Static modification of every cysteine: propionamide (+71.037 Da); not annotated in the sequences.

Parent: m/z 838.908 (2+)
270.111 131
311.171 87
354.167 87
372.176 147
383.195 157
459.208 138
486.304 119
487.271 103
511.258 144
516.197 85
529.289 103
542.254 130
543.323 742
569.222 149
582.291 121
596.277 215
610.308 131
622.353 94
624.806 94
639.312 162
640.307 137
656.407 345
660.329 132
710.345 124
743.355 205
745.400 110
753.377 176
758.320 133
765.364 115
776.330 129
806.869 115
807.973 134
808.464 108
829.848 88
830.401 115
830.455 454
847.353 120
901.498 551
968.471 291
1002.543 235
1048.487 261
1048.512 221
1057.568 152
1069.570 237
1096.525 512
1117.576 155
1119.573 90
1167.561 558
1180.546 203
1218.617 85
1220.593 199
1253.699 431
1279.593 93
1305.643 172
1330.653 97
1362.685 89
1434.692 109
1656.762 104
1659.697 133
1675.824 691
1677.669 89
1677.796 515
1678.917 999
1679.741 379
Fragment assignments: y(4) 486.304, y(5) +G 543.323, y(6) +I 656.407, y(7) +C 830.455, y(8) +A 901.498, y(9) +T 1002.543, y(10) +D 1117.576, y(11) +T 1218.617, y(12) +S 1305.643, y(13) +E 1434.692, b(3) +EIE 372.176, b(4) +S 459.208, b(7) +TDT 776.330, b(3)-H2O 354.167, b(5)-H2O 542.254, b(7)-H2O 758.320, precursor-NH3 2+ 830.401
Top candidate: EIESTDTACIGPTLR
Posterior probability: 0.99
Chemical formula: C69H117N19O27S | Monoisotopic mass: 1675.8087 Da | Matched intensity: 28% | Backbone bonds with an ion: 10 of 14 | From protein: Exocyst complex component 6B (EXOC6B, Q9Y2D4) | Precursor neutral mass: 1675.801 Da | Stretches of unproven order: E1-I2, P12-R15

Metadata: Source organism: Homo sapiens. Sample conditions: material: cerebral cortex; clinical group: Alzheimer disease; extract: sarkosyl-insoluble fraction. The peptides come from proteins digested with trypsin. Mass spectrometer: timsTOF Pro.